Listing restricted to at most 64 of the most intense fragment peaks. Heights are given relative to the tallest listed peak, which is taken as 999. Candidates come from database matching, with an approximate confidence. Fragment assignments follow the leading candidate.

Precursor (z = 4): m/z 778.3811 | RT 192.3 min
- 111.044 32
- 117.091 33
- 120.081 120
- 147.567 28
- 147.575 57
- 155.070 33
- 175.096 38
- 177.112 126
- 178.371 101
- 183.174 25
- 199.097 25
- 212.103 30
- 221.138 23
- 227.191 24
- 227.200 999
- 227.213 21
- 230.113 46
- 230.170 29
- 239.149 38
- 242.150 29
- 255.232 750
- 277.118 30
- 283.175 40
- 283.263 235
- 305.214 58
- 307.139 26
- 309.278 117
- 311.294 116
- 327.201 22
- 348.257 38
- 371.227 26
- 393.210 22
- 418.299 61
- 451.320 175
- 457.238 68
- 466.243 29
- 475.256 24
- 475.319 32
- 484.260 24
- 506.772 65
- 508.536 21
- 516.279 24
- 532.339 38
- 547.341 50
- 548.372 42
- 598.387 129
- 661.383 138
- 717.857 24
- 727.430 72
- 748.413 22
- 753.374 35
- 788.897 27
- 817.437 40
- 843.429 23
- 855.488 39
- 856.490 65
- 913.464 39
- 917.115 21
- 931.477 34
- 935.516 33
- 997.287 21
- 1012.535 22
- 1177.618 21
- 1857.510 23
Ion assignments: {"451.320": "y1 +K(tmtpro)", "598.387": "y2 +F", "727.430": "y3 +E", "855.488": "y4 +Q", "418.299": "b1 +(tmtpro)-I", "547.341": "b2 +E", "661.383": "b4 +GG", "748.413": "b5 +S", "817.437": "b6-H3PO4", "931.477": "b7-H3PO4", "1177.618": "b9-H3PO4", "120.081": "Imm-F", "305.214": "whole tag"}
Top candidate: (tmtpro)-IEGGSS(ph)NVFSM(ox)FEQTQIQEFK(tmtpro), 90%
Mods: a TMTpro tag on the N-terminus, phosphorylation on S6, oxidation on M11 and a TMTpro tag on K21
Monoisotopic mass: 3109.4965 Da
Precursor mass error: -0.4 ppm
Matched intensity: 20%
Backbone bonds with an ion: 8 of 20
Measured neutral mass: 3109.495 Da

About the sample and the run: Organism(s): Mus musculus. Sample conditions: material: pancreas tissue; extract: phosphopeptide enrichment (Fe-NTA). The proteins underwent trypsin digestion. Recorded with HCD fragmentation (instrument: Orbitrap Fusion Lumos).